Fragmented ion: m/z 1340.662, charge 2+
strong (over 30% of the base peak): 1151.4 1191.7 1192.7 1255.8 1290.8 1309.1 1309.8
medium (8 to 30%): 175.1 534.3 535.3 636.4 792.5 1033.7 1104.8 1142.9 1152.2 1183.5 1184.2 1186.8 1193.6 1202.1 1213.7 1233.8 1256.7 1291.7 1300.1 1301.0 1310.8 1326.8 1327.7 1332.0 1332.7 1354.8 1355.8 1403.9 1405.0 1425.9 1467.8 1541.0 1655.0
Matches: {"LTTPTYGDLNHLVSAAM(+15.99)SGVTC(+57.02)SLR": "good, 90%"}
PTMs: oxidation on M17 and carbamidomethylation on C22
Cleavages seen: 9 of 24
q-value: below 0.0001
Measured neutral mass: 2679.309 Da
Stretches of unproven order: L1-T2, P4-H11, S14-A16, M17-S18, G19-V20, C22-R25
Identified fragments: y4+ 535.3, y5+ 636.4, y7+ 792.5, y22++ 1183.5, b11+ 1213.7, y23++ 1233.8, y12+ 1255.8, y12+ isotope 1256.7, b12-NH3+ 1309.8, b12-NH3+ isotope 1310.8, b12+ 1326.8, b12+ isotope 1327.7, p-H2O++ 1332.0, y13+ 1354.8, y13+ isotope 1355.8, b13+ 1425.9, y14+ 1467.8, b16+ 1655.0

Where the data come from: Sampled organism(s): Toxoplasma gondii. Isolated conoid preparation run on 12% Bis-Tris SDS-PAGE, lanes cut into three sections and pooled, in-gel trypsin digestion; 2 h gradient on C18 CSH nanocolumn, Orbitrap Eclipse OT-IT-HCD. The digest was prepared with trypsin. Acquired on Orbitrap Eclipse. Fragment m/z values are accurate only to about 0.5.